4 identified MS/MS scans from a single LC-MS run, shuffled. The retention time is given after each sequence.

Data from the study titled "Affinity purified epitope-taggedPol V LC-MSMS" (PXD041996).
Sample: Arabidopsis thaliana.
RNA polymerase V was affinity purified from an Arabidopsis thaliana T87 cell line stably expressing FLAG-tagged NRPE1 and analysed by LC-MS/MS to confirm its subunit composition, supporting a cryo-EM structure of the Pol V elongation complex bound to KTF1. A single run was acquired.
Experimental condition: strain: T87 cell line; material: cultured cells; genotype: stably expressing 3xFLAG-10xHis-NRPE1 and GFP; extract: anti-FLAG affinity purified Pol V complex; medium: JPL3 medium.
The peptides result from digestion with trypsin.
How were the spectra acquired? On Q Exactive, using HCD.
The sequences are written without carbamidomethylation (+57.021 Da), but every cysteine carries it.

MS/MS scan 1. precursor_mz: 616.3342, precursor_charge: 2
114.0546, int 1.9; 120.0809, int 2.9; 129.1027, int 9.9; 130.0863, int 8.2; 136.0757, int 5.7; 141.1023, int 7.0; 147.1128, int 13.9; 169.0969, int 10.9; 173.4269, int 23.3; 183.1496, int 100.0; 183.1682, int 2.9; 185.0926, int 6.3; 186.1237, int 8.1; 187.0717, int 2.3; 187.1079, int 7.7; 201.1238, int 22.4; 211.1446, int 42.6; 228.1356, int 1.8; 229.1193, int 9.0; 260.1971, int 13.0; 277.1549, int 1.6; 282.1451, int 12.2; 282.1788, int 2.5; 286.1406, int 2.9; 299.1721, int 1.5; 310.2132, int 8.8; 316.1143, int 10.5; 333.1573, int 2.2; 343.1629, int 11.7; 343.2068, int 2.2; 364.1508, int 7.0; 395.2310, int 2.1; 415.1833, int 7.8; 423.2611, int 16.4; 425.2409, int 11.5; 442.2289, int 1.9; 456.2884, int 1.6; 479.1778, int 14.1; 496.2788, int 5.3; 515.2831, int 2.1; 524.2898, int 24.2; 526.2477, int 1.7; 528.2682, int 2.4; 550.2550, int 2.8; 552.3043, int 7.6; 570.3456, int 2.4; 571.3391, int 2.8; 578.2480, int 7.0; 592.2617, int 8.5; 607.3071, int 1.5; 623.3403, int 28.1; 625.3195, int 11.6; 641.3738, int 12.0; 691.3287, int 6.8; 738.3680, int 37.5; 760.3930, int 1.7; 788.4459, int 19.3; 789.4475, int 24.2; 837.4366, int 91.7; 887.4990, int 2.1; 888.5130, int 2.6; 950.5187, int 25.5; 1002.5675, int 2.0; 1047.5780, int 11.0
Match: (ac)-AAPIVDAEYLK - firm, 99%
Labelled peaks:
114.0546, int 1.9 <b1>; 120.0809, int 2.9 <unknown>; 129.1027, int 9.9 <y1-H2O>; 130.0863, int 8.2 <y1-NH3>; 136.0757, int 5.7 <immonium Y>; 141.1023, int 7.0 <internal AP-CO>; 147.1128, int 13.9 <y1>; 169.0969, int 10.9 <internal AP>; 173.4269, int 23.3 <unknown>; 183.1496, int 100.0 <internal PI-CO>; 183.1682, int 2.9 <unknown>; 185.0926, int 6.3 <b2>; 186.1237, int 8.1 <unknown>; 187.0717, int 2.3 <internal DA>; 187.1079, int 7.7 <unknown>; 201.1238, int 22.4 <unknown>; 211.1446, int 42.6 <internal PI>; 228.1356, int 1.8 <unknown>; 229.1193, int 9.0 <unknown>; 260.1971, int 13.0 <y2>; 277.1549, int 1.6 <internal YL>; 282.1451, int 12.2 <b3>; 282.1788, int 2.5 <unknown>; 286.1406, int 2.9 <internal VDA>; 299.1721, int 1.5 <unknown>; 310.2132, int 8.8 <internal PIV>; 316.1143, int 10.5 <internal DAE>; 333.1573, int 2.2 <unknown>; 343.1629, int 11.7 <unknown>; 343.2068, int 2.2 <unknown>; 364.1508, int 7.0 <internal AEY>; 395.2310, int 2.1 <b4>; 415.1833, int 7.8 <internal VDAE>; 423.2611, int 16.4 <y3>; 425.2409, int 11.5 <internal PIVD>; 442.2289, int 1.9 <unknown>; 456.2884, int 1.6 <unknown>; 479.1778, int 14.1 <internal DAEY>; 496.2788, int 5.3 <internal PIVDA>; 515.2831, int 2.1 <y9-H2O²⁺>; 524.2898, int 24.2 <y9²⁺>; 526.2477, int 1.7 <unknown>; 528.2682, int 2.4 <unknown>; 550.2550, int 2.8 <unknown>; 552.3043, int 7.6 <y4>; 570.3456, int 2.4 <unknown>; 571.3391, int 2.8 <unknown>; 578.2480, int 7.0 <unknown>; 592.2617, int 8.5 <unknown>; 607.3071, int 1.5 <unknown>; 623.3403, int 28.1 <y5>; 625.3195, int 11.6 <internal PIVDAE>; 641.3738, int 12.0 <unknown>; 691.3287, int 6.8 <unknown>; 738.3680, int 37.5 <y6>; 760.3930, int 1.7 <unknown>; 788.4459, int 19.3 <unknown>; 789.4475, int 24.2 <unknown>; 837.4366, int 91.7 <y7>; 887.4990, int 2.1 <unknown>; 888.5130, int 2.6 <unknown>; 950.5187, int 25.5 <y8>; 1002.5675, int 2.0 <unknown>; 1047.5780, int 11.0 <y9>
RT: 33.5 min

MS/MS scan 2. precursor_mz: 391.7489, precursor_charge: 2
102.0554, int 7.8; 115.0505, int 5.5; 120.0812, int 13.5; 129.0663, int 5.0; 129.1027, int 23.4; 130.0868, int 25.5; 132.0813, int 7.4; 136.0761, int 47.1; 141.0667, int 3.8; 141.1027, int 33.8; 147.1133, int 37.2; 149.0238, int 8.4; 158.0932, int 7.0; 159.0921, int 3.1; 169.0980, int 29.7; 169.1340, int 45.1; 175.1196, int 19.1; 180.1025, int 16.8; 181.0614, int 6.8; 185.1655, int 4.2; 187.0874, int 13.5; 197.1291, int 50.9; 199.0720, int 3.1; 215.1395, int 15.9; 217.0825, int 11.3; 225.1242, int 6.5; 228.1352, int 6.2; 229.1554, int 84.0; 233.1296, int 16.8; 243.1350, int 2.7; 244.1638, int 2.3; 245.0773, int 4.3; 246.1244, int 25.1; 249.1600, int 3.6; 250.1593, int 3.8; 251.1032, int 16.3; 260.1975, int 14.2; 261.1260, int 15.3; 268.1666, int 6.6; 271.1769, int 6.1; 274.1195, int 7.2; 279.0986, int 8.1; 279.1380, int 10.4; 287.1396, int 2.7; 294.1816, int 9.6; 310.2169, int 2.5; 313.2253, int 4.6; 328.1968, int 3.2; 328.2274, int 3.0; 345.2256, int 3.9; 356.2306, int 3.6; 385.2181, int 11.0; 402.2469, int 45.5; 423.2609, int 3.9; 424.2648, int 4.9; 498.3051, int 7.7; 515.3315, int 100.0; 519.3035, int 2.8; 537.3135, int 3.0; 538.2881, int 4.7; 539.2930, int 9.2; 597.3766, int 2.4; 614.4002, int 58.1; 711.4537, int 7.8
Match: APVLGGLR - firm, 99%
Labelled peaks:
102.0554, int 7.8 <unknown>; 115.0505, int 5.5 <unknown>; 120.0812, int 13.5 <unknown>; 129.0663, int 5.0 <unknown>; 129.1027, int 23.4 <unknown>; 130.0868, int 25.5 <unknown>; 132.0813, int 7.4 <unknown>; 136.0761, int 47.1 <unknown>; 141.0667, int 3.8 <unknown>; 141.1027, int 33.8 <a2>; 147.1133, int 37.2 <unknown>; 149.0238, int 8.4 <unknown>; 158.0932, int 7.0 <y1-NH3>; 159.0921, int 3.1 <unknown>; 169.0980, int 29.7 <b2>; 169.1340, int 45.1 <unknown>; 175.1196, int 19.1 <y1>; 180.1025, int 16.8 <unknown>; 181.0614, int 6.8 <unknown>; 185.1655, int 4.2 <unknown>; 187.0874, int 13.5 <unknown>; 197.1291, int 50.9 <unknown>; 199.0720, int 3.1 <unknown>; 215.1395, int 15.9 <unknown>; 217.0825, int 11.3 <unknown>; 225.1242, int 6.5 <unknown>; 228.1352, int 6.2 <internal LGG>; 229.1554, int 84.0 <unknown>; 233.1296, int 16.8 <unknown>; 243.1350, int 2.7 <unknown>; 244.1638, int 2.3 <unknown>; 245.0773, int 4.3 <unknown>; 246.1244, int 25.1 <unknown>; 249.1600, int 3.6 <unknown>; 250.1593, int 3.8 <b3-H2O>; 251.1032, int 16.3 <unknown>; 260.1975, int 14.2 <unknown>; 261.1260, int 15.3 <unknown>; 268.1666, int 6.6 <b3>; 271.1769, int 6.1 <y2-NH3>; 274.1195, int 7.2 <unknown>; 279.0986, int 8.1 <unknown>; 279.1380, int 10.4 <unknown>; 287.1396, int 2.7 <unknown>; 294.1816, int 9.6 <unknown>; 310.2169, int 2.5 <unknown>; 313.2253, int 4.6 <unknown>; 328.1968, int 3.2 <y3-NH3>; 328.2274, int 3.0 <unknown>; 345.2256, int 3.9 <y3>; 356.2306, int 3.6 <y7²⁺>; 385.2181, int 11.0 <y4-NH3>; 402.2469, int 45.5 <y4>; 423.2609, int 3.9 <unknown>; 424.2648, int 4.9 <unknown>; 498.3051, int 7.7 <y5-NH3>; 515.3315, int 100.0 <y5>; 519.3035, int 2.8 <unknown>; 537.3135, int 3.0 <unknown>; 538.2881, int 4.7 <unknown>; 539.2930, int 9.2 <unknown>; 597.3766, int 2.4 <y6-NH3>; 614.4002, int 58.1 <y6>; 711.4537, int 7.8 <y7>
RT: 16.4 min

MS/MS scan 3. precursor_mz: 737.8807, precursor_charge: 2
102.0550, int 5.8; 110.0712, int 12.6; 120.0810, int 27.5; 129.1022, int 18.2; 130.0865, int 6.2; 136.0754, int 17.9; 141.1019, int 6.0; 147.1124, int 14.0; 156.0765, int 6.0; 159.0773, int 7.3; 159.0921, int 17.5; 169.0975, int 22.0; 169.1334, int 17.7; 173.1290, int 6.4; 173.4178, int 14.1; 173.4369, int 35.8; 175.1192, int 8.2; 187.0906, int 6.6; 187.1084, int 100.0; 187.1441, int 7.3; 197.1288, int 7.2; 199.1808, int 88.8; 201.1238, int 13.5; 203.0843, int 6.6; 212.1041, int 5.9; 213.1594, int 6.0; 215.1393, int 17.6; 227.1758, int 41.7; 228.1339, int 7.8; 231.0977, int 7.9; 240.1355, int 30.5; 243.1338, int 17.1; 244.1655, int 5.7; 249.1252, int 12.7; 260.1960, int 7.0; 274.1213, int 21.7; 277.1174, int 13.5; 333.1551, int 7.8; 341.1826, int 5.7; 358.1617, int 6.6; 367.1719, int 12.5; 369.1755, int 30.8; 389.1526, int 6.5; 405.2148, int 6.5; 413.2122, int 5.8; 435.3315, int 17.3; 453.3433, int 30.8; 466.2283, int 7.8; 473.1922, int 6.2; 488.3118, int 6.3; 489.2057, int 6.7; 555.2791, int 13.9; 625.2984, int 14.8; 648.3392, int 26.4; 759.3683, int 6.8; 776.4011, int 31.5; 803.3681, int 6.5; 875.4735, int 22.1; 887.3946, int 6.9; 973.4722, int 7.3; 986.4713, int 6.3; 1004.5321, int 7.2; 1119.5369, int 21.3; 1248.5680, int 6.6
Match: ILEDEVQCDIIK - firm, 99%
Labelled peaks:
102.0550, int 5.8 <immonium E>; 110.0712, int 12.6 <unknown>; 120.0810, int 27.5 <unknown>; 129.1022, int 18.2 <y1-H2O>; 130.0865, int 6.2 <y1-NH3>; 136.0754, int 17.9 <unknown>; 141.1019, int 6.0 <unknown>; 147.1124, int 14.0 <y1>; 156.0765, int 6.0 <unknown>; 159.0773, int 7.3 <unknown>; 159.0921, int 17.5 <unknown>; 169.0975, int 22.0 <unknown>; 169.1334, int 17.7 <unknown>; 173.1290, int 6.4 <unknown>; 173.4178, int 14.1 <unknown>; 173.4369, int 35.8 <unknown>; 175.1192, int 8.2 <unknown>; 187.0906, int 6.6 <unknown>; 187.1084, int 100.0 <unknown>; 187.1441, int 7.3 <unknown>; 197.1288, int 7.2 <unknown>; 199.1808, int 88.8 <a2>; 201.1238, int 13.5 <unknown>; 203.0843, int 6.6 <unknown>; 212.1041, int 5.9 <unknown>; 213.1594, int 6.0 <unknown>; 215.1393, int 17.6 <unknown>; 227.1758, int 41.7 <b2>; 228.1339, int 7.8 <unknown>; 231.0977, int 7.9 <unknown>; 240.1355, int 30.5 <unknown>; 243.1338, int 17.1 <unknown>; 244.1655, int 5.7 <unknown>; 249.1252, int 12.7 <unknown>; 260.1960, int 7.0 <y2>; 274.1213, int 21.7 <unknown>; 277.1174, int 13.5 <unknown>; 333.1551, int 7.8 <unknown>; 341.1826, int 5.7 <unknown>; 358.1617, int 6.6 <internal LED>; 367.1719, int 12.5 <unknown>; 369.1755, int 30.8 <unknown>; 389.1526, int 6.5 <internal CDI>; 405.2148, int 6.5 <unknown>; 413.2122, int 5.8 <unknown>; 435.3315, int 17.3 <unknown>; 453.3433, int 30.8 <unknown>; 466.2283, int 7.8 <unknown>; 473.1922, int 6.2 <internal EDEV>; 488.3118, int 6.3 <y4>; 489.2057, int 6.7 <unknown>; 555.2791, int 13.9 <unknown>; 625.2984, int 14.8 <unknown>; 648.3392, int 26.4 <y5>; 759.3683, int 6.8 <y6-NH3>; 776.4011, int 31.5 <y6>; 803.3681, int 6.5 <unknown>; 875.4735, int 22.1 <y7>; 887.3946, int 6.9 <unknown>; 973.4722, int 7.3 <unknown>; 986.4713, int 6.3 <unknown>; 1004.5321, int 7.2 <unknown>; 1119.5369, int 21.3 <y9>; 1248.5680, int 6.6 <y10>
RT: 26.1 min

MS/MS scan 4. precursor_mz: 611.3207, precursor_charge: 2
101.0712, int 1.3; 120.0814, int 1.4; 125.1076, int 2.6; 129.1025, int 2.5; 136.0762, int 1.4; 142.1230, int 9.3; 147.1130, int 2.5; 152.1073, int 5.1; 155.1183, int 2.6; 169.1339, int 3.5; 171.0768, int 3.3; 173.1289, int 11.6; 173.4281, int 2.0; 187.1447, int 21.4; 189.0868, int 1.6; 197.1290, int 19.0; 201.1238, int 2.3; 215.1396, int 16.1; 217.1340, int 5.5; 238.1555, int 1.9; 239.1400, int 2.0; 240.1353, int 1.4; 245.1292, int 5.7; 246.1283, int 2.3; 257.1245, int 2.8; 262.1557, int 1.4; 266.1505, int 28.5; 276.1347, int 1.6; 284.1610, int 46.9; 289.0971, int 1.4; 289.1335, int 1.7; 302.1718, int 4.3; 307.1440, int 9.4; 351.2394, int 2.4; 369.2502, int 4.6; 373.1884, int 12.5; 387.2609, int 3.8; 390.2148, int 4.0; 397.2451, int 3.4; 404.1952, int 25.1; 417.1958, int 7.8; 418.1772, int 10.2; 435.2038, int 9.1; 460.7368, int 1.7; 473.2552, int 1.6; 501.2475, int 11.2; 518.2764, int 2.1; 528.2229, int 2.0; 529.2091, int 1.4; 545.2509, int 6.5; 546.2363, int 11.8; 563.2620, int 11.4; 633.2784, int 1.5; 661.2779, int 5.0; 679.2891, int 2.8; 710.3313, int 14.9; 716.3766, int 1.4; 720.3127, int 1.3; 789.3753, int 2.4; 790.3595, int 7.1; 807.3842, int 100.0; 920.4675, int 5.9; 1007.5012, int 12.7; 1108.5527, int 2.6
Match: LTSLPFQQCK - firm, 99%
Labelled peaks:
101.0712, int 1.3 <immonium Q>; 120.0814, int 1.4 <immonium F>; 125.1076, int 2.6 <unknown>; 129.1025, int 2.5 <y1-H2O>; 136.0762, int 1.4 <unknown>; 142.1230, int 9.3 <unknown>; 147.1130, int 2.5 <y1>; 152.1073, int 5.1 <unknown>; 155.1183, int 2.6 <unknown>; 169.1339, int 3.5 <unknown>; 171.0768, int 3.3 <internal TS-H2O>; 173.1289, int 11.6 <internal SL-CO>; 173.4281, int 2.0 <unknown>; 187.1447, int 21.4 <a2>; 189.0868, int 1.6 <internal TS>; 197.1290, int 19.0 <b2-H2O>; 201.1238, int 2.3 <internal SL>; 215.1396, int 16.1 <b2>; 217.1340, int 5.5 <internal PF-CO>; 238.1555, int 1.9 <unknown>; 239.1400, int 2.0 <unknown>; 240.1353, int 1.4 <unknown>; 245.1292, int 5.7 <internal PF>; 246.1283, int 2.3 <unknown>; 257.1245, int 2.8 <internal QQ>; 262.1557, int 1.4 <unknown>; 266.1505, int 28.5 <unknown>; 276.1347, int 1.6 <internal FQ>; 284.1610, int 46.9 <b3-H2O>; 289.0971, int 1.4 <internal QC>; 289.1335, int 1.7 <y2-H2O>; 302.1718, int 4.3 <b3>; 307.1440, int 9.4 <y2>; 351.2394, int 2.4 <unknown>; 369.2502, int 4.6 <unknown>; 373.1884, int 12.5 <internal PFQ>; 387.2609, int 3.8 <unknown>; 390.2148, int 4.0 <unknown>; 397.2451, int 3.4 <b4-H2O>; 404.1952, int 25.1 <y6²⁺>; 417.1958, int 7.8 <y3-H2O>; 418.1772, int 10.2 <y3-NH3>; 435.2038, int 9.1 <y3>; 460.7368, int 1.7 <y7²⁺>; 473.2552, int 1.6 <unknown>; 501.2475, int 11.2 <internal PFQQ>; 518.2764, int 2.1 <unknown>; 528.2229, int 2.0 <unknown>; 529.2091, int 1.4 <unknown>; 545.2509, int 6.5 <y4-H2O>; 546.2363, int 11.8 <y4-NH3>; 563.2620, int 11.4 <y4>; 633.2784, int 1.5 <unknown>; 661.2779, int 5.0 <internal PFQQC>; 679.2891, int 2.8 <unknown>; 710.3313, int 14.9 <y5>; 716.3766, int 1.4 <unknown>; 720.3127, int 1.3 <unknown>; 789.3753, int 2.4 <unknown>; 790.3595, int 7.1 <y6-NH3>; 807.3842, int 100.0 <y6>; 920.4675, int 5.9 <y7>; 1007.5012, int 12.7 <y8>; 1108.5527, int 2.6 <y9>
RT: 21.1 min